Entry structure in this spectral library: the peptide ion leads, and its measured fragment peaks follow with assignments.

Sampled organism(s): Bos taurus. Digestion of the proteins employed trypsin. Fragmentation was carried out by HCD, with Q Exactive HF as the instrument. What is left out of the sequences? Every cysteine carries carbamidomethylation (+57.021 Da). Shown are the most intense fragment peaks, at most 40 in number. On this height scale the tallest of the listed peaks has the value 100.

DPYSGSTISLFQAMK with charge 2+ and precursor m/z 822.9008
110.071;19.3
120.081;17.8 "immonium F"
129.103;12.7 "y1-H2O"
136.076;100.0 "immonium Y"
147.113;15.3 "y1"
159.091;11.3
169.133;14.3
175.119;28.9
185.092;70.4 "a2"
185.164;16.7
196.060;11.2
213.087;69.0 "b2"
233.130;19.2
261.125;12.7 "y2-NH3"
272.172;90.1
278.154;14.6 "y2"
348.152;9.9 "a3"
349.192;18.1 "y3"
358.139;15.9 "b3-H2O"
376.150;37.3 "b3"
460.225;11.7 "y4-NH3"
463.180;16.5 "b4"
477.250;21.9 "y4"
624.315;31.7 "y5"
721.326;10.2
737.405;14.4 "y6"
772.411;10.1
772.903;10.8
937.520;23.9 "y8"
964.419;14.9
1034.447;11.7
1038.559;22.2 "y9"
1125.597;20.5 "y10"
1126.582;11.1
1128.480;21.1
1182.618;47.7 "y11"
1269.647;69.9 "y12"
1372.582;67.0
1374.565;16.7
1432.717;19.9 "y13"
Conf.: 0.99

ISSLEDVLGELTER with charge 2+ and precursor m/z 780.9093
120.081;36.8
129.102;21.7
136.076;10.0
157.097;11.3
173.128;33.7 "a2"
175.119;35.8 "y1"
183.113;15.9 "b2-H2O"
185.128;16.1
201.124;27.9 "b2"
217.137;14.7
221.128;11.8
227.490;9.6
242.151;25.8
252.135;10.3
270.145;50.1 "b3-H2O"
288.135;26.0
290.136;10.2
385.254;10.9
445.192;11.0 "int. SLED"
518.289;17.3 "y4"
704.354;97.3 "y6"
817.440;100.0 "y7"
916.509;39.2 "y8"
932.488;12.3
933.487;16.8
987.593;20.9
1031.533;68.8 "y9"
1046.565;16.6
1086.660;16.5
1087.663;23.4
1117.604;12.1
1157.698;23.4
1158.697;26.3
1160.572;73.6 "y10"
1218.664;20.9
1219.648;27.1
1272.787;10.5
1273.648;17.1 "y11"
1360.692;28.2 "y12"
1447.726;26.6 "y13"
Conf.: 0.99